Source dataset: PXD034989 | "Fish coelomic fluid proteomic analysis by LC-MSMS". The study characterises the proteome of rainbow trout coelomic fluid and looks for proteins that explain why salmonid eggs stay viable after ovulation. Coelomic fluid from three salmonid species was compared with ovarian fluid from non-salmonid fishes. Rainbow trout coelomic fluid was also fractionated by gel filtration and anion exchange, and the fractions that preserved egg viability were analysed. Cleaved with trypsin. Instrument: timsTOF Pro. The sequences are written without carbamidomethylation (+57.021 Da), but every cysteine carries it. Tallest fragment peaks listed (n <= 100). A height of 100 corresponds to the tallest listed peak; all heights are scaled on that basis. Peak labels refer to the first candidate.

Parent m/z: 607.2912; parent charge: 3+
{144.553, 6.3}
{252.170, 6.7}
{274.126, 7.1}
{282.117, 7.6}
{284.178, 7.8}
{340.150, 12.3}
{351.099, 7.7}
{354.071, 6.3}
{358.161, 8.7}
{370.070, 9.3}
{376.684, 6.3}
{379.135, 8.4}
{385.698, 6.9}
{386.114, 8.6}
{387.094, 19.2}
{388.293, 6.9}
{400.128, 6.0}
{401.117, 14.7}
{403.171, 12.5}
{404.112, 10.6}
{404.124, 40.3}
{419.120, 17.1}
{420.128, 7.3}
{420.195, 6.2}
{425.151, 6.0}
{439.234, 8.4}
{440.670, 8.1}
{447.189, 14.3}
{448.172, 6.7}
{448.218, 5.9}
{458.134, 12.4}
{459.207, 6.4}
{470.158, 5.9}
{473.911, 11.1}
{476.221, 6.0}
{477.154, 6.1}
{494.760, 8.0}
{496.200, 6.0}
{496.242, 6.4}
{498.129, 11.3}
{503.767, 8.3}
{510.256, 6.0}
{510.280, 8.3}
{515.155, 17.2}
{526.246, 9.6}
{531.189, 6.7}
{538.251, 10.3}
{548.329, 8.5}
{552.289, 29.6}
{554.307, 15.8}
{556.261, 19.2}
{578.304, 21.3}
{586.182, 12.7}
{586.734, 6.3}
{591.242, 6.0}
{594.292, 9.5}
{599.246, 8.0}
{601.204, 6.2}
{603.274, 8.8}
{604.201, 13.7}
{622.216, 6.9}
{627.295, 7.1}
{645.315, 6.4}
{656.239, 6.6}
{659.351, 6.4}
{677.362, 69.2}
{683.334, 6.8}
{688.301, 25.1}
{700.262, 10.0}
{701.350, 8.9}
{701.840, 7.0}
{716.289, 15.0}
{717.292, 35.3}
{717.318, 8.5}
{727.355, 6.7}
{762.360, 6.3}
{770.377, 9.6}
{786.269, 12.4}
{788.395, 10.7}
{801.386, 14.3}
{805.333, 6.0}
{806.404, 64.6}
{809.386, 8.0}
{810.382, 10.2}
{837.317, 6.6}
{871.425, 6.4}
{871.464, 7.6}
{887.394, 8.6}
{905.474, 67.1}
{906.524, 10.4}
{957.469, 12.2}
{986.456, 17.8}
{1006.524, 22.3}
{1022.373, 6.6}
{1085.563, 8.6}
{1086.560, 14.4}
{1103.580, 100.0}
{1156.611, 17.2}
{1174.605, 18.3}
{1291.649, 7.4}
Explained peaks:
  388.293 y3 +IKK
  548.329 y4 +C
  677.362 y5 +E
  806.404 y6 +E
  905.474 y7 +V
  1006.524 y8 +T
  503.767 y8^2+
  1103.580 y9 +P
  552.289 y9^2+
  1174.605 y10 +A
  645.315 y11^2+ +D
  403.171 b3 +IEC
  717.292 b6 +QDA
  659.351 y5-18
  788.395 y6-18
  494.760 y8-18^2+
  1085.563 y9-18
  1086.560 y9-17
  1156.611 y10-18
  700.262 b6-17
  340.150 internal-VEE-18
  358.161 internal-VEE
  404.124 internal-CQD
  459.207 internal-TVEE
  556.261 internal-PTVEE
  716.289 internal-PTVEEC
Hits:
- IECQDAPTVEECIKK | high, 99%
Explained intensity: 48%; Backbone bonds with an ion: 10 of 14; Observed mass: 1818.852 Da; Order not shown by the fragments: I1-C3, I13-K15